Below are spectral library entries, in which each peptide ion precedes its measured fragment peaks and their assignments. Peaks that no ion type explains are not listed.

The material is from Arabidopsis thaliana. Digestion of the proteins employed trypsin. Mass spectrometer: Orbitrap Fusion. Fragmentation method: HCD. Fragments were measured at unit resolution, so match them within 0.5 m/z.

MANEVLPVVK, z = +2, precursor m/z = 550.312
203.1 = 28 (b2)
246.2 = 14 (y2)
442.3 = 100 (y4)
443.2 = 20 (y4 M+1)
545.2 = 13 (b5)
555.4 = 51 (y5)
654.6 = 79 (y6)
783.7 = 28 (y7)
897.4 = 71 (y8)
968.6 = 50 (y9)
Probability correct: 99%

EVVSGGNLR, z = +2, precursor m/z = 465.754
201.0 = 48 (a2)
229.1 = 20 (b2)
288.3 = 4 (y2)
397.3 = 3 (b4-H2O)
459.3 = 9 (y4)
460.2 = 2 (y4 M+1)
516.3 = 45 (y5)
517.3 = 14 (y5 M+1)
603.4 = 100 (y6)
604.4 = 29 (y6 M+1)
702.4 = 66 (y7)
703.5 = 30 (y7 M+1)
Probability correct: 99%

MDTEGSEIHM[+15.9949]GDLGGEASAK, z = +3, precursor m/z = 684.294
219.0 = 49 (a2)
247.0 = 87 (b2)
305.1 = 29 (y3)
330.2 = 14 (b3-H2O)
348.2 = 25 (b3)
376.3 = 17 (y4)
477.1 = 11 (b4)
594.9 = 17 (y12 2+)
619.4 = 57 (y7)
620.4 = 12 (y7 M+1)
651.2 = 38 (y13 2+ or b12-H2O 2+)
678.7 = 20 (parent-H2O 3+)
732.5 = 40 (y8)
733.4 = 11 (y8 M+1)
759.4 = 14 (y15 2+)
787.8 = 100 (y16 2+)
852.6 = 90 (y17 2+)
902.9 = 40 (y18 2+)
904.5 = 41 (y10)
905.3 = 25 (y10 M+1)
960.9 = 59 (y19 2+)
1188.5 = 20 (y12)
1189.4 = 13 (y12 M+1)
Probability correct: 99%

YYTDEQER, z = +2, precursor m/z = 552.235
299.1 = 56 (a2)
304.2 = 2 (y2)
327.1 = 9 (b2)
432.2 = 9 (y3)
561.3 = 19 (y4)
562.3 = 5 (y4 M+1)
676.3 = 21 (y5)
677.3 = 8 (y5 M+1)
759.4 = 5 (y6-H2O)
760.4 = 3 (y6-H2O M+1)
777.4 = 100 (y6)
778.5 = 41 (y6 M+1)
922.4 = 8 (y7-H2O)
940.4 = 22 (y7)
941.6 = 12 (y7 M+1)
Probability correct: 99%